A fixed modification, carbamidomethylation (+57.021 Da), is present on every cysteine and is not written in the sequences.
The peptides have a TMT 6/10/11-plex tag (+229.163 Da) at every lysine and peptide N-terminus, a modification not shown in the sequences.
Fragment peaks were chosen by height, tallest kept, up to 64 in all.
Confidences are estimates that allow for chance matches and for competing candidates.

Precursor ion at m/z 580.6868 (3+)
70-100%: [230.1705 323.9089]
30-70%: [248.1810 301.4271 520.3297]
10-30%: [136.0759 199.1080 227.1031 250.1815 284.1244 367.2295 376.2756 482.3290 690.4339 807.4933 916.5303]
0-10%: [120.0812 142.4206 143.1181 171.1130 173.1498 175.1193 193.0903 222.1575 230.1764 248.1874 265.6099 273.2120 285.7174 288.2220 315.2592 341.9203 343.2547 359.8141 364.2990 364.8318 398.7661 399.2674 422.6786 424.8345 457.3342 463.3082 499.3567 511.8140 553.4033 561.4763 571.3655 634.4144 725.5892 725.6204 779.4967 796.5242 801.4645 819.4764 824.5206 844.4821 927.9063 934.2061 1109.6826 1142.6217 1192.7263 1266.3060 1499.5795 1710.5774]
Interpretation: LRVPEPEGLGSK
Assignment confidence: 0.99
Formula: C72[13C]8H136N18[15N]2O22
Calculated mass: 1739.0347 Da
Mass error: +2.2 ppm
Backbone bonds with an ion: 9 of 11
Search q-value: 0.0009
From protein: Isoform PLEC-1A of Plectin (Plec, Q9QXS1-3)
Position in protein: 6-17
Measured neutral mass: 1739.039 Da
Ion assignments: 230.1705 is whole tag | 250.1815 is b2²⁺ | 284.1244 is int(PEG) | 315.2592 is a1 | 343.2547 is b1 | 376.2756 is y1 | 463.3082 is y2 | 482.3290 is b2-NH3 | 499.3567 is b2 | 520.3297 is y3 | 690.4339 is y5 | 796.5242 is a5 | 801.4645 is y6-H2O | 807.4933 is b5-NH3 | 819.4764 is y6 | 824.5206 is b5 | 916.5303 is y7 | 1142.6217 is y9

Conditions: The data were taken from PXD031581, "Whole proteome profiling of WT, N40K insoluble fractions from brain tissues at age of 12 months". Organism: Mus musculus. Recorded for this sample: run type: fraction series; material: hippocampus; time: 12 months of age; extract: RIPA-insoluble fraction (8 M urea, 2% SDS); tmt mix: wild type and N40K transgenic; fraction: 15. Cleavage enzyme: trypsin. Precursors were fragmented using HCD; instrument: Q Exactive HF.